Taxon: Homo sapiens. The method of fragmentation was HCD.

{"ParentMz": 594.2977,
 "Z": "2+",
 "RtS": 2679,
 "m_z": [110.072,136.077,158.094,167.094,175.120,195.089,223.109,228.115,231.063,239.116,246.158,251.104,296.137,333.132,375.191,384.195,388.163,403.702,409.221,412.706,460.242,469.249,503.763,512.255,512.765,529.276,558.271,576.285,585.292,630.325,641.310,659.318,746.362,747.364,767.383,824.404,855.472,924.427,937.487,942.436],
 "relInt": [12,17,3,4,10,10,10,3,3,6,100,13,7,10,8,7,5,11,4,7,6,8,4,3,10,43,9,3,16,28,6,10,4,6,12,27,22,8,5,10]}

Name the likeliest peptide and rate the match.
YSIGHTPADAR - 99%

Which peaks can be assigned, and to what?
175.120: y1 +R | 246.158: y2 +A | 529.276: y5 +PAD | 630.325: y6 +T | 767.383: y7 +H | 384.195: y7^2 | 824.404: y8 +G | 412.706: y8^2 | 937.487: y9 +I | 469.249: y9^2 | 512.765: y10^2 +S | 251.104: b2 +YS | 558.271: b5 +IGH | 659.318: b6 +T | 942.436: b9 +PAD | 158.094: y1-NH3 | 375.191: y7-H2O^2 | 403.702: y8-H2O^2 | 460.242: y9-H2O^2 | 503.763: y10-H2O^2 | 641.310: b6-H2O | 924.427: b9-H2O | 223.109: a2 | 585.292: p-H2O^2 | 167.094: GH-CO internal | 195.089: GH internal | 239.116: HT internal | 296.137: GHT internal | 409.221: IGHT internal | 110.072: Imm-H | 136.077: Imm-Y